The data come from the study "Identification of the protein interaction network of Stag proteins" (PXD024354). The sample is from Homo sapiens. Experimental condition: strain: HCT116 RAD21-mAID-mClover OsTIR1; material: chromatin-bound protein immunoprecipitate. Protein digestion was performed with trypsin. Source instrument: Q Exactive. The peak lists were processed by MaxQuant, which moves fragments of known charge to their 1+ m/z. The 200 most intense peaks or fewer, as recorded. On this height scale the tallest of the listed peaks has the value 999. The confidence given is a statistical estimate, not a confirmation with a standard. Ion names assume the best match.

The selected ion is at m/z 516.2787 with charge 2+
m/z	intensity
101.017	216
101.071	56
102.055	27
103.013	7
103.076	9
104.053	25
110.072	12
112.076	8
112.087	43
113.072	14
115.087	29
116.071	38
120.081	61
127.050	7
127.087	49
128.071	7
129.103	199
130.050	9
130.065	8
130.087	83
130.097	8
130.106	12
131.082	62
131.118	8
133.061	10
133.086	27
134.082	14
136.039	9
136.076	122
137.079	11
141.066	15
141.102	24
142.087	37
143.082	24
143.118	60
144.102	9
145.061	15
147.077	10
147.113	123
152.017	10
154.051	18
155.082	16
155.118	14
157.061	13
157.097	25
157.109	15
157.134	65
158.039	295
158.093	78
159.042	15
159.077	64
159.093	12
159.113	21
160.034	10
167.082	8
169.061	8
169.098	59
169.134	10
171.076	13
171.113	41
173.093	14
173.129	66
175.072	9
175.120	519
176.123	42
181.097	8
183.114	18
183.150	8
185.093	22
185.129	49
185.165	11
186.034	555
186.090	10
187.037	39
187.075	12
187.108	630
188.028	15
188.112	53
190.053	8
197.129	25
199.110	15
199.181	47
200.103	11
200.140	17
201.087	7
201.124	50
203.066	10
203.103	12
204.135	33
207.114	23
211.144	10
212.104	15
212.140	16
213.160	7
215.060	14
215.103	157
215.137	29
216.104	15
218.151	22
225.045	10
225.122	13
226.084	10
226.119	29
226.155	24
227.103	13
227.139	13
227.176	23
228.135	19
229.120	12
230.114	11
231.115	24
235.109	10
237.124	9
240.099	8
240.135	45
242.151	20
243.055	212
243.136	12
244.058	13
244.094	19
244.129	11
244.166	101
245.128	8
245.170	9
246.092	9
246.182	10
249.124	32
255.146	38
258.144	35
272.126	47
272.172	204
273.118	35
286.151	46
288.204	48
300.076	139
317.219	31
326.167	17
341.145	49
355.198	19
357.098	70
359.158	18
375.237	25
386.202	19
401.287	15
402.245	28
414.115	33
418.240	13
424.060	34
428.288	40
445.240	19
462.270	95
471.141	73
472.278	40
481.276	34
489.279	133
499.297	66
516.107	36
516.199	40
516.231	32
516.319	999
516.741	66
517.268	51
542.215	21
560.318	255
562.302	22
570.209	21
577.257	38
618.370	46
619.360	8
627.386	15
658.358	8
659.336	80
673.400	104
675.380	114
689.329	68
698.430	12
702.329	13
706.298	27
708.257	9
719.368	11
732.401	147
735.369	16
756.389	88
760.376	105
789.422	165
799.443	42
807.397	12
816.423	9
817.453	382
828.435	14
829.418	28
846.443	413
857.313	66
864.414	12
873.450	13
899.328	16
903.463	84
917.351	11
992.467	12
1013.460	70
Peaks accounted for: 187.108 (a2+); 175.120 (y1+); 817.453 (y8+); 560.318 (y5+); 215.103 (b2+); 489.279 (y4+); 673.400 (y6+); 158.093 (y1-NH3+); 101.071 (immonium Q); 188.112 (a2+ 13C); 341.145 (b4-H2O+); 272.126 (b3+); 286.151 (y2-NH3+); 240.135 (GSL-H2O internal); 112.087 (immonium R-NH3); 799.443 (y8-H2O+); 176.123 (y1+ 13C); 258.144 (GSL internal); 402.245 (y3+); 386.202 (ASVQ internal); 359.158 (b4+); 216.104 (b2+ 13C); 157.109 (y1-H2O+); 244.129 (a3+)
Ranking:
1. DVGSLASVQR	99%
Formula: C42H74N14O16 | Theoretical neutral mass: 1030.5407 Da | Mass error: +2.1 ppm | Explained intensity: 26% | Bond coverage: 7 of 9 | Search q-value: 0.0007 | Protein match: Epiplakin (EPPK1, P58107) | Taxon: Homo sapiens